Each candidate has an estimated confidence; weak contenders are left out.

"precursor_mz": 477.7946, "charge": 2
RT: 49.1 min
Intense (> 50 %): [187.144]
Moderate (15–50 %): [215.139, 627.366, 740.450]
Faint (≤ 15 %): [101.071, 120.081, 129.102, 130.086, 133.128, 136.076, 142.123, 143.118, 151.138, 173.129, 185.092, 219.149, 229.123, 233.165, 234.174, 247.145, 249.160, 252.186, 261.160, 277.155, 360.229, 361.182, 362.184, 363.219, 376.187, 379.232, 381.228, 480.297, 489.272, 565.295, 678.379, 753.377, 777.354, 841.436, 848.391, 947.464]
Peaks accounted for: [(151.138, "y1 +K(+4)"), (252.186, "y2 +T"), (381.228, "y3 +E"), (480.297, "y4 +V"), (627.366, "y5 +F"), (740.450, "y6 +I"), (215.139, "b2 +TI"), (133.128, "y1-H2O"), (234.174, "y2-H2O"), (363.219, "y3-H2O"), (187.144, "a2"), (219.149, "int(FV-CO)"), (233.165, "int(IF-CO)"), (247.145, "int(FV)"), (261.160, "int(IF)"), (360.229, "int(IFV)"), (376.187, "int(FVE)"), (489.272, "int(IFVE)"), (120.081, "immonium F")]
Proposed peptide: TIIFVETK(+4)
Estimated confidence: 0.99
Modified residues: a SILAC label on K8 | Calculated monoisotopic mass: 953.5735 Da | Precursor mass error: +1.2 ppm | Explained intensity: 71% | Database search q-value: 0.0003 | Protein: Probable ATP-dependent RNA helicase DDX17 (DDX17, Q92841) | Protein positions: 421-428 | Protein's organism: Homo sapiens | Stretches of unproven order: T1-I2

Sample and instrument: The material is from Homo sapiens. Sample conditions: strain: HAP1; material: cells; dose: 5 µM; time: 4 hours; extract: diGly (ubiquitin remnant) peptide enrichment. Proteolysis: trypsin. Instrument and fragmentation method: Q Exactive Plus, HCD.